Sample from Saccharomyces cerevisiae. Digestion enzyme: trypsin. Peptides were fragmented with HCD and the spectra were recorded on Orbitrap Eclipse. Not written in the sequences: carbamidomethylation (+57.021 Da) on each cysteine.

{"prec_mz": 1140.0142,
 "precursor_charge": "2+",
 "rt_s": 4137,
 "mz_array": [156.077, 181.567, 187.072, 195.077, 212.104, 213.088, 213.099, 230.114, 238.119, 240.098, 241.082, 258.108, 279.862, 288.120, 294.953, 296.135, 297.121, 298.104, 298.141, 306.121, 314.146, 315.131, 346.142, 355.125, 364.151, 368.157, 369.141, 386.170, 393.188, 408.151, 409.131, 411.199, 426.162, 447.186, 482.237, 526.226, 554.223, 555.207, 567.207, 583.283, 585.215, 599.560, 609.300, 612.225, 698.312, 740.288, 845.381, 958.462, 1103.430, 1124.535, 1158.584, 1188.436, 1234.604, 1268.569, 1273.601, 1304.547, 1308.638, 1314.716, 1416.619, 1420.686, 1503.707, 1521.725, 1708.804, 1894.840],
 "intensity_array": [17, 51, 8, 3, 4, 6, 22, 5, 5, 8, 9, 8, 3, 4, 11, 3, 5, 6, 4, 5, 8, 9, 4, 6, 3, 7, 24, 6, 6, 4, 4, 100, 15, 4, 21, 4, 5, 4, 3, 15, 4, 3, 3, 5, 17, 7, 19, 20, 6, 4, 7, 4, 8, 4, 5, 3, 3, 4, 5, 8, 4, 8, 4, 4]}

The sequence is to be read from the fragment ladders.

Precursor: m/z 1140.0142; charge: 2+; neutral mass: 2278.014 Da.

y ions, from the C-terminus, starting at water plus a proton (19.018):
y1 156.077: +137.059 = H
y2 213.099: +57.022 = G
y3 314.146: +101.047 = T
y4 411.199: +97.053 = P
y5 482.237: +71.038 = A
y6 583.283: +101.046 = T
y7 698.312: +115.029 = D
y8 845.381: +147.069 = F
y9 958.462: +113.081 = L/I
y11 1158.584: +200.122 = possibly L/I + S, or T + V
y12 1273.601: +115.017 = D
y13 1420.686: +147.085 = F
y14 1521.725: +101.039 = T
Subtract the last y ion from the whole peptide (MH+): 757.30 = a gap, not read here

b series, reading in from the N-terminus, initial value a proton (1.007):
b2 258.108: +257.101 = possibly A + W, or C(+57.02) + P, or E + Q
b3 386.170: +128.062 = Q

The complement of y 1521.725 lies 372.13 from b 386.170: a gap, not read here

Reading, N- to C-terminus: {257.101}Q{372.13}TFD{200.122}LFDTAPTGH (unresolved stretches are given as masses). L stands for leucine or isoleucine, which have the same mass.

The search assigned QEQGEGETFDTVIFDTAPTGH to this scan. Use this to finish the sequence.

257.101 Da is QE, whose residues add up to 257.101.
372.13 Da is GEGE, whose residues add up to 372.128.
200.122 Da is TV, whose residues add up to 200.116.
Whole peptide: calculated 2278.003 Da, measured 2278.014.

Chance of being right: 99%
Interpreted peaks:
mz,ion
156.077,y1
187.072,int GE
213.099,y2
230.114,a2
240.098,b2-H2O
241.082,b2-NH3
258.108,b2
288.120,int GET
296.135,y3-H2O
297.121,int EQG-H2O
314.146,y3
315.131,int EQG
346.142,int TFD-H2O
364.151,int TFD
368.157,b3-H2O
369.141,b3-NH3
386.170,b3
393.188,y4-H2O
411.199,y4
426.162,b4-NH3
482.237,y5
554.223,b5-H2O
555.207,b5-NH3
583.283,y6
612.225,b6-NH3
698.312,y7
740.288,b7-H2O
845.381,y8
958.462,y9
1103.430,b10-H2O
1158.584,y11
1273.601,y12
1416.619,b13-H2O
1420.686,y13
1503.707,y14-H2O
1521.725,y14